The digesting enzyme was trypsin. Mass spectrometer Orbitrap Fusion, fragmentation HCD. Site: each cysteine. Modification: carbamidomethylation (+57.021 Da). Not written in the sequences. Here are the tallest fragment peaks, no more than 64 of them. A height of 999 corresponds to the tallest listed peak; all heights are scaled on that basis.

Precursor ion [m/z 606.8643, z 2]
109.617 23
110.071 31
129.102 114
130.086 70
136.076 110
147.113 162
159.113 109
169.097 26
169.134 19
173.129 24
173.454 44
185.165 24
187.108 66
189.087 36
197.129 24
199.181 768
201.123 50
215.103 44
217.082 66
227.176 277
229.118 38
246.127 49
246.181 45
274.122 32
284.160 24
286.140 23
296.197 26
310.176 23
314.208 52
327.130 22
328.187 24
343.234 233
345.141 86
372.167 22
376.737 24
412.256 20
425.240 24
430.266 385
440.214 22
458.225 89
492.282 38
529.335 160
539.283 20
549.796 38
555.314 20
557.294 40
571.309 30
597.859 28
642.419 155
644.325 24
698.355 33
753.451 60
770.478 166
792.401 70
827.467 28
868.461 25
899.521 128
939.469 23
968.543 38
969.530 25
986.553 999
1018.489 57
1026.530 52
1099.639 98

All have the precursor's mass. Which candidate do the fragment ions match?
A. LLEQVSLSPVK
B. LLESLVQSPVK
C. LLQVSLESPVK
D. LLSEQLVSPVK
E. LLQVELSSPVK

D, LLSEQLVSPVK.

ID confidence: 99%
Assignments:
- y1-H2O, 129.102
- y1-NH3, 130.086
- y1, 147.113
- internal-VS-CO, 159.113
- internal-VS-H2O, 169.097
- internal-PV-CO, 169.134
- internal-LS-CO, 173.129
- internal-VS, 187.108
- internal-SE-CO, 189.087
- internal-PV, 197.129
- a2, 199.181
- internal-LS, 201.123
- internal-SE, 217.082
- b2, 227.176
- y2, 246.181
- internal-VSP, 284.160
- b3-H2O, 296.197
- b3, 314.208
- internal-SEQ-H2O, 327.130
- y3, 343.234
- internal-SEQ, 345.141
- y7-H2O^2, 376.737
- y4-H2O, 412.256
- b4-H2O, 425.240
- y4, 430.266
- internal-LSEQ, 458.225
- y5, 529.335
- b5, 571.309
- p-H2O^2, 597.859
- y6, 642.419
- y7-NH3, 753.451
- y7, 770.478
- y8, 899.521
- y9-H2O, 968.543
- y9-NH3, 969.530
- y9, 986.553
- y10, 1099.639